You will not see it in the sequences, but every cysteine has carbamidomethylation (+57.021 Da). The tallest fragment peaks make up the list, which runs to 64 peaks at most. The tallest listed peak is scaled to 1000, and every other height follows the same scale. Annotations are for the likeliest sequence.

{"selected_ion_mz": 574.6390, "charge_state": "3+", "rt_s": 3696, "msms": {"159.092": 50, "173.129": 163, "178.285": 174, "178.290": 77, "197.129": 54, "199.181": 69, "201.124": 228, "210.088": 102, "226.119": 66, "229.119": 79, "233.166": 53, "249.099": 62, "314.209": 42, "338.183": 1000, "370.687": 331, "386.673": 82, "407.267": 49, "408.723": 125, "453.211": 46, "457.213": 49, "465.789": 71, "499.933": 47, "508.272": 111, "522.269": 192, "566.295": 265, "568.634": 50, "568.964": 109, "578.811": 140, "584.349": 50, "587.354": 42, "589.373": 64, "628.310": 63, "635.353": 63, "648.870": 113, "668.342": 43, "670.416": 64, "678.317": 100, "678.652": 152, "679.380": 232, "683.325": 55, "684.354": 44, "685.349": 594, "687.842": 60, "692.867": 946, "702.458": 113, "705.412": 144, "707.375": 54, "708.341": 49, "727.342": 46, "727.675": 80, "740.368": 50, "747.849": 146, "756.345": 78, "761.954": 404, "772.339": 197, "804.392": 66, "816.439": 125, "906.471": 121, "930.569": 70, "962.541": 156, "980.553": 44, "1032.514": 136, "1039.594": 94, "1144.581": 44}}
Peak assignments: 197.129 (a2), 201.124 (int LD-CO), 226.119 (int PQ), 229.119 (int LD), 338.183 (y2), 408.723 (y6++), 453.211 (y3), 499.933 (y12+++), 508.272 (y8++), 522.269 (b9++), 566.295 (y4), 568.634 (precursor-H2O+++), 568.964 (precursor-NH3+++), 578.811 (b10++), 628.310 (y10-NH3++), 635.353 (b11++), 679.380 (y5), 684.354 (b12-NH3++), 685.349 (y11++), 692.867 (b12++), 707.375 (b6), 816.439 (y6), 906.471 (b8), 1144.581 (y9)
ID: (pyro)-QLKPQEAQHLLDYR
Confidence: 0.99
Modified residues: cyclisation to pyroglutamate on the N-terminus; Molecular formula: C77H120N22O23; Theoretical neutral mass: 1720.8897 Da; Bond coverage: 9 of 13; Species: Escherichia coli; Observed mass: 1720.895 Da; Stretches of unproven order: Q1-L2, P4-Q5, A7-Q8, Y13-R14

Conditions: Biological source: Escherichia coli. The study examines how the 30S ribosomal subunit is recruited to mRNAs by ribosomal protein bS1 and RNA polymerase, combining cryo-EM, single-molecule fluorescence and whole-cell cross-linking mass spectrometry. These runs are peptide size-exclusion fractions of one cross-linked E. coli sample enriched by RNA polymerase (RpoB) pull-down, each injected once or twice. Conditions of this sample: fraction: peptide SEC fraction 10. The proteins were cleaved with trypsin. Peptides were fragmented with HCD and the spectra were recorded on Orbitrap Fusion Lumos.